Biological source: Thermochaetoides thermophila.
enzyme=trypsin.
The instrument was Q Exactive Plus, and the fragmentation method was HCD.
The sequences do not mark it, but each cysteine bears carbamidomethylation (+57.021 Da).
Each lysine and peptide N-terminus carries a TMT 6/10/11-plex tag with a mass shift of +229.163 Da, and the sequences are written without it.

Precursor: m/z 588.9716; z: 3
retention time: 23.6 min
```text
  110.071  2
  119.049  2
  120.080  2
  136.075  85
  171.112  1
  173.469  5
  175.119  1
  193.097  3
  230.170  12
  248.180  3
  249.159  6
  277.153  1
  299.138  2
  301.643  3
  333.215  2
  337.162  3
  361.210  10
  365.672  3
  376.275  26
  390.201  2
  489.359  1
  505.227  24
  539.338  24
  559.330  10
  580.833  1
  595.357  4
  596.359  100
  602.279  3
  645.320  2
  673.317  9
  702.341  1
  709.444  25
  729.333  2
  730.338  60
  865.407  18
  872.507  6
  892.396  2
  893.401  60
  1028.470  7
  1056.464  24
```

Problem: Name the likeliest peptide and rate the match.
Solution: CDPAGYYIGYK [confident, 99%]

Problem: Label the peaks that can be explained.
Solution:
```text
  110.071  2 unknown
  119.049  2 unknown
  120.080  2 unknown
  136.075  85 Y immonium
  171.112  1 int IG
  173.469  5 unknown
  175.119  1 unknown
  193.097  3 unknown
  230.170  12 cleaved tag
  248.180  3 unknown
  249.159  6 int YI-CO
  277.153  1 int YI
  299.138  2 unknown
  301.643  3 unknown
  333.215  2 unknown
  337.162  3 unknown
  361.210  10 unknown
  365.672  3 unknown
  376.275  26 y(1)
  390.201  2 b(1)
  489.359  1 unknown
  505.227  24 b(2)
  539.338  24 y(2)
  559.330  10 unknown
  580.833  1 unknown
  595.357  4 unknown
  596.359  100 y(3)
  602.279  3 b(3)
  645.320  2 a(4)
  673.317  9 b(4)
  702.341  1 a(5)
  709.444  25 y(4)
  729.333  2 unknown
  730.338  60 b(5)
  865.407  18 a(6)
  872.507  6 y(5)
  892.396  2 unknown
  893.401  60 b(6)
  1028.470  7 a(7)
  1056.464  24 b(7)
```

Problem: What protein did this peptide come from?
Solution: Proteasome alpha-type subunits domain-containing protein (CTHT_0063920, G0SEJ0, Chaetomium thermophilum), residues 152 to 162.

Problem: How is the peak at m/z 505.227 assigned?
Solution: m/z 505.227 corresponds to b(2), i.e. the first 2 residues (CD), charge 1+.